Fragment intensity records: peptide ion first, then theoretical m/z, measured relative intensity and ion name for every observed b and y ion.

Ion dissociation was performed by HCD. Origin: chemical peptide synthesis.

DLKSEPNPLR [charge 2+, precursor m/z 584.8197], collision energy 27
994.520,2 [b9]
940.521,13 [y8]
812.426,100 [y7]
784.384,3 [b7]
725.394,21 [y6]
596.352,69 [y5]
573.288,19 [b5]
527.306,58 [y9²⁺]
499.299,1 [y4]
470.764,80 [y8²⁺]
444.245,9 [b4]
385.256,4 [y3]
357.213,7 [b3]
229.118,4 [b2]
175.119,7 [y1]

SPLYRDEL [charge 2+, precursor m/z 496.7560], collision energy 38
905.473,10 [y7]
861.410,1 [b7]
808.420,94 [y6]
732.367,2 [b6]
695.336,100 [y5]
532.273,13 [y4]
453.240,7 [y7²⁺]
298.176,3 [b3]
185.092,20 [b2]
132.102,6 [y1]

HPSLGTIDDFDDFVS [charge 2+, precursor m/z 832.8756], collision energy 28
1460.633,55 [b13]
1313.564,100 [b12]
1198.537,11 [b11]
1083.510,15 [b10]
936.442,42 [b9]
821.415,15 [b8]
730.820,6 [b13²⁺]
706.388,34 [b7]
657.286,23 [b12²⁺]
599.772,11 [b11²⁺]
593.304,13 [b6]
542.259,13 [b10²⁺]
468.725,13 [b9²⁺]
435.235,8 [b4]
353.698,4 [b7²⁺]
235.119,11 [b2]
205.118,30 [y2]

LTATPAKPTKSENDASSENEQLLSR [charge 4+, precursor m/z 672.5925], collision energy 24
1162.570,1 [y10]
1157.064,3 [b22²⁺]
1100.522,20 [b21²⁺]
1075.538,2 [y9]
1036.493,22 [b20²⁺]
988.506,3 [y8]
971.971,42 [b19²⁺]
954.451,4 [y17²⁺]
914.950,44 [b18²⁺]
859.463,20 [y7]
858.760,3 [y24³⁺]
850.429,15 [b17²⁺]
838.417,1 [b24³⁺]
825.077,5 [y23³⁺]
809.406,1 [b23³⁺]
806.912,18 [b16²⁺]
801.398,2 [y22³⁺]
771.712,10 [b22³⁺]
767.715,3 [y21³⁺]
763.396,11 [b15²⁺]
745.420,20 [y6]
734.017,8 [b21³⁺]
727.878,8 [b14²⁺]
691.331,35 [b20³⁺]
683.409,3 [b7]
670.364,1 [b13²⁺]
648.317,7 [b19³⁺]
636.636,3 [y17³⁺]
616.378,68 [y5]
613.343,1 [b12²⁺]
610.302,2 [b18³⁺]
538.273,4 [y9²⁺]
509.267,3 [b15³⁺]
494.757,1 [y8²⁺]
488.319,100 [y4]
430.235,8 [y7²⁺]
387.224,20 [b4]
375.235,100 [y3]
373.214,4 [y6²⁺]
342.208,3 [b7²⁺]
308.692,5 [y5²⁺]
286.176,3 [b3]
262.151,51 [y2]
244.663,5 [y4²⁺]
215.139,29 [b2]
175.119,9 [y1]

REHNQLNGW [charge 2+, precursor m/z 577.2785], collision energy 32
949.460,15 [b8]
892.438,21 [b7]
778.395,30 [b6]
665.311,40 [b5]
537.253,32 [b4]
475.234,18 [b8²⁺]
446.723,21 [b7²⁺]
423.210,24 [b3]
389.701,19 [b6²⁺]
376.162,4 [y3]
333.159,100 [b5²⁺]
286.151,9 [b2]
269.130,13 [b4²⁺]
262.119,20 [y2]
205.097,19 [y1]

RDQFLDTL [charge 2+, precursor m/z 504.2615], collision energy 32
876.421,19 [b7]
775.373,100 [b6]
660.346,40 [b5]
547.262,57 [b4]
438.714,2 [b7²⁺]
400.194,25 [b3]
330.677,2 [b5²⁺]
274.135,1 [b4²⁺]
272.135,6 [b2]
233.150,25 [y2]
132.102,27 [y1]

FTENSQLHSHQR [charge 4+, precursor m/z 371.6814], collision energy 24
905.470,3 [y7]
777.411,14 [y6]
664.327,28 [y5]
655.300,3 [b11²⁺]
618.297,28 [y10²⁺]
579.241,7 [b5]
553.776,100 [y9²⁺]
527.268,58 [y4]
496.755,53 [y8²⁺]
492.209,7 [b4]
453.239,11 [y7²⁺]
446.217,5 [y11³⁺]
440.236,12 [y3]
389.209,71 [y6²⁺]
378.166,3 [b3]
369.520,5 [y9³⁺]
332.667,62 [y5²⁺]
331.506,5 [y8³⁺]
303.178,17 [y2]
264.138,11 [y4²⁺]
259.809,5 [y6³⁺]
249.123,20 [b2]
222.114,3 [y5³⁺]
175.119,11 [y1]

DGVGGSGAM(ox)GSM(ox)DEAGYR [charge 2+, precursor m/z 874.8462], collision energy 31
1477.568,25 [y15]
1420.547,10 [y14]
1363.525,15 [y13]
1276.493,39 [y12]
1219.472,21 [y11]
1148.435,54 [y10]
1001.399,100 [y9]
944.378,30 [y8]
857.346,20 [y7]
739.288,16 [y15²⁺]
710.310,28 [y6]
682.266,13 [y13²⁺]
638.750,8 [y12²⁺]
610.240,8 [y11²⁺]
601.258,10 [b8]
595.283,34 [y5]
574.721,18 [y10²⁺]
466.241,46 [y4]
395.204,38 [y3]
338.182,13 [y2]
329.146,10 [b4]
272.124,13 [b3]
175.119,21 [y1]
173.056,10 [b2]